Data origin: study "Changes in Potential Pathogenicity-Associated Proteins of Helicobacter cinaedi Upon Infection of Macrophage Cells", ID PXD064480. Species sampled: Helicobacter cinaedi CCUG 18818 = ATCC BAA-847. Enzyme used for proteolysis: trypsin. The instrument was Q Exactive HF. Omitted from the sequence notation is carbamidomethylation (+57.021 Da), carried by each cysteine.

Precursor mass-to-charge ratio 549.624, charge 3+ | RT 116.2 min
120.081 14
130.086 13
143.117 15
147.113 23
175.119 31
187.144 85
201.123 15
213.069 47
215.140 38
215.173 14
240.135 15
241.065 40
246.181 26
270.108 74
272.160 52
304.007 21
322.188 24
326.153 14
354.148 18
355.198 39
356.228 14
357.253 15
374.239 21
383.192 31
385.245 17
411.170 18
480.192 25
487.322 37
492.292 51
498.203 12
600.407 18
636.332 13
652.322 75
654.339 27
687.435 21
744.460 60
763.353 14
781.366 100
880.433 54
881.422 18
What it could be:
- TIGIPGDIVECGIFR [almost certain]
PTMs: only the fixed ones
Elemental formula: C73H119N19O22S
Theoretical neutral mass: 1645.8498 Da
Bond coverage: 10 of 14
Residues whose order the peaks leave open: T1-I2, P5-D7, G12-I13
Fragment matches: 175.119 y1, 322.188 y2, 492.292 y4, 652.322 y5, 781.366 y6, 880.433 y7, 215.140 b2, 272.160 b3, 385.245 b4, 654.339 b7, 763.353 y6-H2O, 636.332 b7-H2O, 187.144 a2, 270.108 int(PGD), 383.192 int(IPGD), 120.081 immonium F